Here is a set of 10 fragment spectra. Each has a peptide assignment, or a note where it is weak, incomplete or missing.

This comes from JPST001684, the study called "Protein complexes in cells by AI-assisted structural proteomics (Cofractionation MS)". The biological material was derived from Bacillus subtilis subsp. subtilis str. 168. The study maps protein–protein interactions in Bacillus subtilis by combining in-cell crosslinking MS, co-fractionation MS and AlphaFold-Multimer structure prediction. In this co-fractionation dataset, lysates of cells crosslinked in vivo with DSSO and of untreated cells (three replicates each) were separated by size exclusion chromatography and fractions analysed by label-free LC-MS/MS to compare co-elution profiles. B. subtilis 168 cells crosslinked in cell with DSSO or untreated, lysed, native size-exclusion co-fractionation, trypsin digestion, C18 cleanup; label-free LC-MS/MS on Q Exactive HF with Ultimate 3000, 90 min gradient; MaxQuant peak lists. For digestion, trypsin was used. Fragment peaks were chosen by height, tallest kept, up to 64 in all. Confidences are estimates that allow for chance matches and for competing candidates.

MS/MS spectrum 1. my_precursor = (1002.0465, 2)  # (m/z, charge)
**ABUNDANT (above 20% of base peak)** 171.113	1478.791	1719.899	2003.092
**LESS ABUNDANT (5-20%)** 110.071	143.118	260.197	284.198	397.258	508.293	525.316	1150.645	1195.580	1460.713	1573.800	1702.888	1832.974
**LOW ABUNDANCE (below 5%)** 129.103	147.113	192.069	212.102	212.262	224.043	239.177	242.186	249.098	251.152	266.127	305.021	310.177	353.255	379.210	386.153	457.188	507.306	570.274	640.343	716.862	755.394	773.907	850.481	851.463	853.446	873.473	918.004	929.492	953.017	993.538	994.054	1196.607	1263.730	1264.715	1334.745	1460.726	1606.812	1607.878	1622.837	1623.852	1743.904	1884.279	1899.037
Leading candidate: VALPGGC[+71.0371]AIGSRPIDQHLK
How sure: 90%
Alternative assignments: none
Protein match: UDP-N-acetylglucosamine 1-carboxyvinyltransferase 1 (murAA, P70965)
Protein positions: 111-129
Measured neutral mass: 2002.078 Da
Fragment matches:
immonium H: 110.07
y1-H2O: 129.10
a2: 143.12
y1: 147.11
b2: 171.11
PGG internal: 212.10
y2-H2O: 242.19
HL internal: 251.15
y2: 260.20
QH internal: 266.13
b3: 284.20
QHL internal: 379.21
PGGC[+71.0371] internal: 386.15
y3: 397.26
PGGC[+71.0371]A internal: 457.19
y4-H2O: 507.31
y4-NH3: 508.29
y4: 525.32
PGGC[+71.0371]AI internal: 570.27
y5: 640.34
y7: 850.48
y16-H2O 2+: 851.46
b9: 853.45
precursor-NH3 2+: 993.54
y10: 1150.65
y11: 1263.73
y12: 1334.75
b15: 1478.79
b16: 1606.81
y15: 1622.84
y15 13C: 1623.85
y16-NH3: 1702.89
y16: 1719.90
b17: 1743.90
y17: 1832.97
precursor: 2003.09

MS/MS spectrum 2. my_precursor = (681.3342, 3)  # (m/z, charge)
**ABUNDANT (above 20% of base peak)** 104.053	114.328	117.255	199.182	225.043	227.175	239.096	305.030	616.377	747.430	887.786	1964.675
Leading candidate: IIFAC[+71.0371]DAGMGSSAMGASILR
How sure: 60%
Alternative assignments: another sequence or form, 40%
Measured neutral mass: 2040.981 Da
Fragment matches:
immonium M: 104.05
a2: 199.18
b2: 227.18
y6: 616.38
y7: 747.43

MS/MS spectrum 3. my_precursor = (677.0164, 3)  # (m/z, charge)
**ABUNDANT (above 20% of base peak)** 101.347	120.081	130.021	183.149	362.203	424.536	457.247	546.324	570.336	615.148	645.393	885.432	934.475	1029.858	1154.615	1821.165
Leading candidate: M[+15.9949]PVLIAEDPLDC[+71.0371]VAIGTGK
How sure: 90%
Alternative assignments: none
Protein match: Cell shape-determining protein MreB (mreB, Q01465)
Protein positions: 306-324
Measured neutral mass: 2028.027 Da
Fragment matches:
y4: 362.20
b4: 457.25
y6: 546.32
b5: 570.34
y7: 645.39
b8: 885.43
y9: 934.48

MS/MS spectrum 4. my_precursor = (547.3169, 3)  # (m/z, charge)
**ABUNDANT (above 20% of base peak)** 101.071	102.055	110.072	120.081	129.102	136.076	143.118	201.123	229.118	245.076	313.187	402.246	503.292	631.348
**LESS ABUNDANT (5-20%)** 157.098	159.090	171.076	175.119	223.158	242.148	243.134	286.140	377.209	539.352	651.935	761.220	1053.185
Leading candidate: QALLIIDEIQTGIGR
How sure: 90%
Alternative assignments: none
PTMs: none
Protein match: Acetylornithine aminotransferase (argD, P36839)
Protein positions: 202-216
Measured neutral mass: 1638.929 Da
Fragment matches:
a1: 101.07
immonium E: 102.06
y1: 175.12
b3: 313.19
y4: 402.25
y5: 503.29
b5: 539.35
y6: 631.35

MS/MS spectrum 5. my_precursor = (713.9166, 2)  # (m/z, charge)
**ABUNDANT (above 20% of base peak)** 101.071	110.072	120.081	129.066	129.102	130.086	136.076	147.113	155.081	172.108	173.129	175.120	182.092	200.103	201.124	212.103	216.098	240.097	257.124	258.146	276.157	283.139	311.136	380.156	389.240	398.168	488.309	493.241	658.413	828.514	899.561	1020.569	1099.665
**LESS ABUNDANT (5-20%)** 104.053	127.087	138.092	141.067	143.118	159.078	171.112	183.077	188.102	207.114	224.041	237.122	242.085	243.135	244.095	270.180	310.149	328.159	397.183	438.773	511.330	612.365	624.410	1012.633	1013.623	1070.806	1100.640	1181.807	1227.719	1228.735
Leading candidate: QAGASIAGIGIVIEK
How sure: 99%
Alternative assignments: none
PTMs: none
Protein match: Xanthine phosphoribosyltransferase (xpt, P42085)
Protein positions: 142-156
Measured neutral mass: 1425.819 Da
Fragment matches:
a1: 101.07
AG internal: 129.07
y1-H2O: 129.10
y1-NH3: 130.09
AS-H2O internal: 141.07
GI-CO internal: 143.12
y1: 147.11
AS internal: 159.08
GI internal: 171.11
a2: 172.11
SI-CO internal: 173.13
b2-H2O: 182.09
b2-NH3: 183.08
b2: 200.10
SI internal: 201.12
GAS internal: 216.10
b3-NH3: 240.10
IE internal: 243.14
b3: 257.12
y2-H2O: 258.15
GIV internal: 270.18
y2: 276.16
b4-H2O: 310.15
b4-NH3: 311.14
b4: 328.16
y3: 389.24
b5-H2O: 397.18
b5-NH3: 398.17
y4: 488.31
y6: 658.41
y8: 828.51
y9: 899.56
y10: 1012.63
b12-H2O: 1020.57
y11: 1099.67
y13: 1227.72

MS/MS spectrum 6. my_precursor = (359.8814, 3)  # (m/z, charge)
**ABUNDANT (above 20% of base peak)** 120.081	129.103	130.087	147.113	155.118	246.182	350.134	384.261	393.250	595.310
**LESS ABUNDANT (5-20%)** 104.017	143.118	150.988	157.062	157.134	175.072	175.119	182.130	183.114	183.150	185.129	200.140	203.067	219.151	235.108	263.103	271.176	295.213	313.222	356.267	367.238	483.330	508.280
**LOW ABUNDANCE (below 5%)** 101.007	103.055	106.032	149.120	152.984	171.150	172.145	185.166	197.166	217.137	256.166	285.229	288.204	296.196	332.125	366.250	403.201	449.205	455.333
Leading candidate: KAIAVSDFVK
How sure: 99%
Alternative assignments: none
PTMs: none
Protein match: Uncharacterized sugar kinase YdjE (ydjE, O34768)
Protein positions: 186-195
Measured neutral mass: 1076.622 Da
Fragment matches:
immonium F: 120.08
y1-H2O: 129.10
y1-NH3: 130.09
y1: 147.11
AI-CO internal: 157.13
a2: 172.15
SD-CO internal: 175.07
b2-H2O: 182.13
b2-NH3: 183.11
AI internal: 185.13
b2: 200.14
SD internal: 203.07
DF-CO internal: 235.11
y2: 246.18
AIA internal: 256.17
DF internal: 263.10
a3: 285.23
b3-H2O: 295.21
b3-NH3: 296.20
b3: 313.22
SDF-H2O internal: 332.13
SDF internal: 350.13
a4: 356.27
b4-H2O: 366.25
b4-NH3: 367.24
b4: 384.26
y3: 393.25
VSDF internal: 449.21
a5: 455.33
b5: 483.33
y4: 508.28
y5: 595.31

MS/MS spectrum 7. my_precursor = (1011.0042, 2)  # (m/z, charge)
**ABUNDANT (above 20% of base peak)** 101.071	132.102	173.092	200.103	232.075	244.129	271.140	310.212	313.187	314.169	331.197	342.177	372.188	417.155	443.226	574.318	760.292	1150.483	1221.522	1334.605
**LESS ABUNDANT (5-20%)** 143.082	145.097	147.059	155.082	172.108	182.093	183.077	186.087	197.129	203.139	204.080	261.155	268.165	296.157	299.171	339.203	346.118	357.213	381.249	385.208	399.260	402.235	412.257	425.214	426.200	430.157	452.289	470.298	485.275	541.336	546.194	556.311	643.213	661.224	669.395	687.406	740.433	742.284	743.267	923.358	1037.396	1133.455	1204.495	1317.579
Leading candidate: GC[+71.0371]NAEDVYNLALITAAQAL
How sure: 90%
Alternative assignments: none
Protein match: Phosphate acetyltransferase (pta, P39646)
Protein positions: 305-323
Measured neutral mass: 2019.994 Da
Fragment matches:
immonium Q: 101.07
y1: 132.10
AA internal: 143.08
TA-CO internal: 145.10
TA-H2O internal: 155.08
AQ-CO internal: 172.11
TA internal: 173.09
NA internal: 186.09
AQ internal: 200.10
y2: 203.14
a2: 204.08
b2: 232.08
TAA internal: 244.13
AAQ internal: 271.14
NLA internal: 299.17
y3-H2O: 313.19
y3-NH3: 314.17
y3: 331.20
AAQA internal: 342.18
b3: 346.12
ITAA internal: 357.21
TAAQ internal: 372.19
y4-NH3: 385.21
ALIT internal: 399.26
y4: 402.24
NLAL internal: 412.26
b4: 417.16
NAED internal: 430.16
b5: 546.19
y6-H2O: 556.31
y6: 574.32
b6-H2O: 643.21
b6: 661.22
y7-H2O: 669.40
y7: 687.41
b7-H2O: 742.28
b7-NH3: 743.27
b7: 760.29
b8: 923.36
b9: 1037.40
b10-NH3: 1133.46
b10: 1150.48
b11-NH3: 1204.50
b11: 1221.52
b12-NH3: 1317.58
b12: 1334.61

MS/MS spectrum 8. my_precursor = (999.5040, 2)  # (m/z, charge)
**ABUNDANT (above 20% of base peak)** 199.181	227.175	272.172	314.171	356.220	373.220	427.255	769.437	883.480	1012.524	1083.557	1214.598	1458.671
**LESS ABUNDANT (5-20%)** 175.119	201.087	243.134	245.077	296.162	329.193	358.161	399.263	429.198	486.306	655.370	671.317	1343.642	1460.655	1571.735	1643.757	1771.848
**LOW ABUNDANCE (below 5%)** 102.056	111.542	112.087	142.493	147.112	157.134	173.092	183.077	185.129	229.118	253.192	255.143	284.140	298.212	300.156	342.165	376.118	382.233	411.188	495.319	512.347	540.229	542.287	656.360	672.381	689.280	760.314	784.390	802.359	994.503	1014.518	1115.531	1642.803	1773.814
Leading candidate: LIEALDEMAENPWITPR
How sure: 99%
Alternative assignments: none
PTMs: none
Protein match: Nucleotide-binding protein YvcJ (yvcJ, O06973)
Protein positions: 77-93
Measured neutral mass: 1996.993 Da
Fragment matches:
immonium E: 102.06
immonium R-NH3: 112.09
AL-CO internal: 157.13
EA-CO internal: 173.09
y1: 175.12
EA-H2O internal: 183.08
AL internal: 185.13
a2: 199.18
EA internal: 201.09
b2: 227.18
LD internal: 229.12
IE internal: 243.13
DE internal: 245.08
y2-NH3: 255.14
y2: 272.17
PW internal: 284.14
IEA-H2O internal: 296.16
ALD internal: 300.16
IEA internal: 314.17
b3: 356.22
LDE internal: 358.16
y3: 373.22
DEM internal: 376.12
a4: 399.26
b4: 427.26
EALD internal: 429.20
y4: 486.31
y9 2+: 542.29
b6: 655.37
y5: 672.38
y6: 769.44
y7: 883.48
y8-H2O: 994.50
y8: 1012.52
y9: 1083.56
b10: 1115.53
y10: 1214.60
y11: 1343.64
y12: 1458.67
y13: 1571.74
y14: 1642.80
y15: 1771.85

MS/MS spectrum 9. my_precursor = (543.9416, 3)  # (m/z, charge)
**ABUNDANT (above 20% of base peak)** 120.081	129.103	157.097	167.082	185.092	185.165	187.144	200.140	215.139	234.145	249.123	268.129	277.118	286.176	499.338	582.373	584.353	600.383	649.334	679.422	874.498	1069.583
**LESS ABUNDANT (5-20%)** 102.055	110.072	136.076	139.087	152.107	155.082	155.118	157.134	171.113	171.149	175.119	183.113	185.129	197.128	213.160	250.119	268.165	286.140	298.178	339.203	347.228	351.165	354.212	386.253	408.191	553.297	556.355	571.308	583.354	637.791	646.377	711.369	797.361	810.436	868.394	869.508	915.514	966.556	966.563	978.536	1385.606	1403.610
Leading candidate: TIHAEMNAILQC[+71.0371]SK
How sure: 90%
Alternative assignments: none
Protein match: ComE operon protein 2 (comEB, P32393)
Protein positions: 68-81
Measured neutral mass: 1628.803 Da
Fragment matches:
immonium E: 102.06
immonium H: 110.07
y1-H2O: 129.10
a2: 187.14
b2-H2O: 197.13
b2: 215.14
y2: 234.15
y3: 408.19
y5: 649.33
b7: 797.36
b8: 868.39

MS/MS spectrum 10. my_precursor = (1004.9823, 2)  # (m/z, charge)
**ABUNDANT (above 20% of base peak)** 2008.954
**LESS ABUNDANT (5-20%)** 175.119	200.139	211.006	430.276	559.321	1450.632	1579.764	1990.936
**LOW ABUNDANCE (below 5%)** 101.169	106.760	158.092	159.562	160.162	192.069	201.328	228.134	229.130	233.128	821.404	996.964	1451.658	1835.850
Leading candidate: NISDSEAEVSRFDEAIAR
How sure: 90%
Alternative assignments: none
PTMs: none
Protein match: Phosphoenolpyruvate-protein phosphotransferase (ptsI, P08838)
Protein positions: 32-49
Measured neutral mass: 2007.950 Da
Fragment matches:
y1-NH3: 158.09
y1: 175.12
a2: 200.14
b2: 228.13
y2-NH3: 229.13
y4: 430.28
y5: 559.32
y7: 821.40
b13: 1450.63
y14: 1579.76
precursor: 2008.95